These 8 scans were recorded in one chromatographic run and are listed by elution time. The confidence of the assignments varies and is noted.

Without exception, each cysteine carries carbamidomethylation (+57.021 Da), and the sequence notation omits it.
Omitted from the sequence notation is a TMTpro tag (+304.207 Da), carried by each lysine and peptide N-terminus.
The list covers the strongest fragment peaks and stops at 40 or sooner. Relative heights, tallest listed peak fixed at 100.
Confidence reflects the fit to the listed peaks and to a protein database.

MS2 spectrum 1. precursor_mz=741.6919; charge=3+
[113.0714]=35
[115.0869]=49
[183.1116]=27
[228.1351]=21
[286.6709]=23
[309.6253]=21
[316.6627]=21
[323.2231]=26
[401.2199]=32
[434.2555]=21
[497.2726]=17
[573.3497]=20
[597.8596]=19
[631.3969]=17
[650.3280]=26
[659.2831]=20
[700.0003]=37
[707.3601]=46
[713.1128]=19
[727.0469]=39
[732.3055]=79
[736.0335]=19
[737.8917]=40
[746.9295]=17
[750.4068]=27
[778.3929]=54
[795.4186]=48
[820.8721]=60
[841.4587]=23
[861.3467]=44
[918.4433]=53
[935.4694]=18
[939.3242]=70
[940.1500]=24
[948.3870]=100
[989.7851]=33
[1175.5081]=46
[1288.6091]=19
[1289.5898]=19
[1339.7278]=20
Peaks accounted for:
- 401.2199: y3
- 434.2555: b1
- 650.3280: b3
- 707.3601: b4
- 732.3055: y6
- 778.3929: b5
- 861.3467: y7
- 918.4433: b6-NH3
- 935.4694: b6
- 948.3870: y8
- 1175.5081: y10
- 1288.6091: y11
Putative peptide: EESGAR[Deamidated]INISEGNCPER (high)

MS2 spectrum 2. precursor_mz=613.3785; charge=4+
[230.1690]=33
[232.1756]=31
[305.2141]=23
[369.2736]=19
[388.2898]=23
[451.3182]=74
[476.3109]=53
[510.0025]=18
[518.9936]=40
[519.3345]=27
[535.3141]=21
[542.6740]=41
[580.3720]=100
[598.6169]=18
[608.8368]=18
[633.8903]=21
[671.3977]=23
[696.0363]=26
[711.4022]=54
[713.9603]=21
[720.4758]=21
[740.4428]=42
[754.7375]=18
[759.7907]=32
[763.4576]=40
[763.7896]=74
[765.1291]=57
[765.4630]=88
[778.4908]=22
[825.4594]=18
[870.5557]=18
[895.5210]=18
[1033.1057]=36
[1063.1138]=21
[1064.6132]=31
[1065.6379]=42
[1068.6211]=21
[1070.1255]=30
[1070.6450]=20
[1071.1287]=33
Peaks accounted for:
- 305.2141: tag ion
- 451.3182: y1
- 476.3109: b4^3+
- 518.9936: b5^3+
- 542.6740: b6^3+
- 711.4022: y3
- 713.9603: b4^2+
- 895.5210: y5
Putative peptide: KKQEQALMEK as its M+1 isotope (very high)
Protein match: Formin-like protein 2 (FMNL2, Q96PY5)
Residues: 992-1001

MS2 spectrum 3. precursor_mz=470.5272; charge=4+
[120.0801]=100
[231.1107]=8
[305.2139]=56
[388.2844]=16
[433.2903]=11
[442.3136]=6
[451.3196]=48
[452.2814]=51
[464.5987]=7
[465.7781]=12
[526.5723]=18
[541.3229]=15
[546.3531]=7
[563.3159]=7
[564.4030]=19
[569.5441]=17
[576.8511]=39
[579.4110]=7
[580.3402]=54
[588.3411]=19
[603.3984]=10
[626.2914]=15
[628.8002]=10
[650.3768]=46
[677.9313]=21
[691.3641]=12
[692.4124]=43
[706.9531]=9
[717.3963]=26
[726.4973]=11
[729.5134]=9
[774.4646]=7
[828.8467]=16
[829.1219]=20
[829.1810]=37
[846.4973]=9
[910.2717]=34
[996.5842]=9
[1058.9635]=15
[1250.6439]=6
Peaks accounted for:
- 120.0801: F immonium
- 305.2139: tag ion
- 442.3136: y2^2+
- 451.3196: y1
- 452.2814: b1
- 563.3159: b2-NH3
- 576.8511: y5^2+
- 580.3402: b2
- 650.3768: y6^2+
Putative peptide: FQFDGD[Dehydrated]KK (low); or FQFD[Dehydrated]GDKK (low)
Protein match: 6-phosphogluconate dehydrogenase, decarboxylating (PGD, P52209)
Residues: 310-317

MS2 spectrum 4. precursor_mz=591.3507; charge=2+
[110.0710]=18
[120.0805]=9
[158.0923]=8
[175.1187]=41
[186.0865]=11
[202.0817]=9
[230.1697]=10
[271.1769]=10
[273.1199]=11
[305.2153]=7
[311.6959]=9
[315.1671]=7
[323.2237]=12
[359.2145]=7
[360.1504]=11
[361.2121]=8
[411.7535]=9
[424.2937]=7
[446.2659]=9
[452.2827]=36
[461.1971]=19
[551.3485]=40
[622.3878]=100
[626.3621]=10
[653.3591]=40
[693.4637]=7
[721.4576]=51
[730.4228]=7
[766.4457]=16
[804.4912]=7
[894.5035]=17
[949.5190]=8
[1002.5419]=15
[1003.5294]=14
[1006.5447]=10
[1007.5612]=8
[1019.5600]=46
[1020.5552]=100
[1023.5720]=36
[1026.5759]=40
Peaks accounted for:
- 120.0805: F immonium
- 158.0923: y1-NH3
- 175.1187: y1
- 271.1769: y2-NH3
- 305.2153: tag ion
- 315.1671: int. SNL
- 424.2937: a1
- 452.2827: b1
- 626.3621: y5-NH3
- 653.3591: b3
- 730.4228: y6
- 766.4457: b4
- 894.5035: b5
Putative peptide: FSNLQIR (very high)
Protein match: Glial fibrillary acidic protein (GFAP, P14136)
Residues: 384-390

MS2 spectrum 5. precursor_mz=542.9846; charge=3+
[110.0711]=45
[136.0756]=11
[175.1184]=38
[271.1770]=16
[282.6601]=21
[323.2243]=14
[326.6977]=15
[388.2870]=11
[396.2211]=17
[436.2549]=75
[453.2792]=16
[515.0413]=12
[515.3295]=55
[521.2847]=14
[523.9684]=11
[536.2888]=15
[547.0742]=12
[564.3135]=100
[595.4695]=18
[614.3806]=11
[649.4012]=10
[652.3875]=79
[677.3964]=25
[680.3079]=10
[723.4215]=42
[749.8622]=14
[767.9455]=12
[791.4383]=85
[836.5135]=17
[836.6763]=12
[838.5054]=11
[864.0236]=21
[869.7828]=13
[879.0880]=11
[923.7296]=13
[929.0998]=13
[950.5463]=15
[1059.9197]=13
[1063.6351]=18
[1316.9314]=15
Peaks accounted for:
- 110.0711: H immonium
- 175.1184: y1
- 271.1770: y2-NH3
- 326.6977: y5^2+
- 436.2549: b1
- 515.3295: y4
- 564.3135: b2
- 649.4012: a3
- 652.3875: y5
- 677.3964: b3
- 723.4215: y6
- 791.4383: b4
- 836.5135: y7
- 950.5463: y8
- 1063.6351: y9
Putative peptide: MQLNLAHNILR (very high)
Protein match: Prolargin (PRELP, P51888)
Residues: 224-234

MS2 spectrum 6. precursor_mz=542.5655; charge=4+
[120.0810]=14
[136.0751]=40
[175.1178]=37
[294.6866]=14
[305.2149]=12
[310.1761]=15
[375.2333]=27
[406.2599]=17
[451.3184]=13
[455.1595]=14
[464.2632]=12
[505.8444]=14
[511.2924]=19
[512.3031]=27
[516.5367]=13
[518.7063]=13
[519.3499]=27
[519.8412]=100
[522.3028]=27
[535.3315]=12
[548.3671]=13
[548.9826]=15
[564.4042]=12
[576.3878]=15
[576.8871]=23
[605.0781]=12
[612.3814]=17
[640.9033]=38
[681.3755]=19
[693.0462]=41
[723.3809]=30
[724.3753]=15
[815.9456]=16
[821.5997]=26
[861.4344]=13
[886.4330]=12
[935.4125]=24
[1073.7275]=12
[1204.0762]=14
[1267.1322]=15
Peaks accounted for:
- 120.0810: F immonium
- 136.0751: Y immonium
- 175.1178: y1
- 305.2149: tag ion
- 375.2333: y3
- 406.2599: b1
- 519.3499: b2
- 519.8412: b4^2+
- 522.3028: y4
- 576.3878: b5^2+
- 576.8871: b5^2+ isotope
- 640.9033: b6^2+
- 723.3809: y6
- 815.9456: y11-NH3^2+
- 886.4330: y7
Putative peptide: TISKLEYSNFSIR as its M+1 isotope (very high)
Protein match: Acylphosphatase-2 (ACYP2, P14621)
Residues: 86-98

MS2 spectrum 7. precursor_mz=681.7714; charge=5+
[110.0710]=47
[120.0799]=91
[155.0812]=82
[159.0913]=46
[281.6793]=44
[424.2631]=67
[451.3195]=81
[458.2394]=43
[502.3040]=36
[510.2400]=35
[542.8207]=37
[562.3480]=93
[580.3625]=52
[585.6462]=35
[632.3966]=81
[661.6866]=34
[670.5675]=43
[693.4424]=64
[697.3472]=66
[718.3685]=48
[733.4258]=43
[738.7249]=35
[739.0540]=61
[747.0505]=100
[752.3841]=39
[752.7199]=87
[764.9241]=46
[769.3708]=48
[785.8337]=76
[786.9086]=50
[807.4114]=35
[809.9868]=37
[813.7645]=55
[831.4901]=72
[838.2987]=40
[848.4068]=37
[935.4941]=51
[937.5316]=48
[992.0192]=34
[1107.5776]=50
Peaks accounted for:
- 110.0710: H immonium
- 120.0799: F immonium
- 281.6793: y2-H2O^2+
- 424.2631: y5^2+
- 451.3195: y1
- 562.3480: b3
- 580.3625: y2
- 693.4424: y3
- 718.3685: b10^2+
- 752.3841: b17^3+
- 752.7199: b17^3+ isotope
- 935.4941: b14^2+
- 937.5316: b6
Putative peptide: ASVLFDTMQ[Deamidated]HHLALNRDLSTPGLEK as its M+2 isotope (low); or ASVLFDTMQHHLALN[Deamidated]RDLSTPGLEK as its M+2 isotope (very low)

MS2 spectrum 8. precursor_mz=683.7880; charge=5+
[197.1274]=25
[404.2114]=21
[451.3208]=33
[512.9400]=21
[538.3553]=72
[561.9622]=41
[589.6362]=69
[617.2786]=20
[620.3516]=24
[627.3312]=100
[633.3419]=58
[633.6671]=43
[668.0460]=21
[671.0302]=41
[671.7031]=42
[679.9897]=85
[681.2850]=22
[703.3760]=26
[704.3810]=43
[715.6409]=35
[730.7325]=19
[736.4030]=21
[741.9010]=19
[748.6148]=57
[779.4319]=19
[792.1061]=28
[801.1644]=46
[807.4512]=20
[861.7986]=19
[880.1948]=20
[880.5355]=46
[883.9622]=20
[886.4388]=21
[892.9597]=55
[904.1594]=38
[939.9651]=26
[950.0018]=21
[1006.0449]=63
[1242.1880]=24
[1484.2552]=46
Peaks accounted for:
- 451.3208: y1
- 512.9400: b8^3+
- 538.3553: y2
- 561.9622: b9^3+
- 633.3419: b11^3+
- 671.0302: b12^3+
- 679.9897: prec-H2O^5+
- 703.3760: b13^3+
- 704.3810: b7^2+
- 736.4030: b14^3+
- 883.9622: b10-H2O^2+
- 892.9597: b10^2+
- 1006.0449: b12^2+
Putative peptide: AMESHKDEFTIIPVLVGALSESK as its M+1 isotope (high)
Protein match: Protein MEMO1 (MEMO1, Q9Y316)
Residues: 143-165

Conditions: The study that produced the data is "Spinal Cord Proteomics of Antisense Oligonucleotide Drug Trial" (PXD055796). The analysed material came from Homo sapiens. Sample conditions: run type: fraction series; material: spinal cord tissue; extract: high-pH reversed-phase peptide fraction; fraction: 23. The protein sample was treated with trypsin for digestion. Spectra were acquired by HCD fragmentation; the instrument was Orbitrap Astral.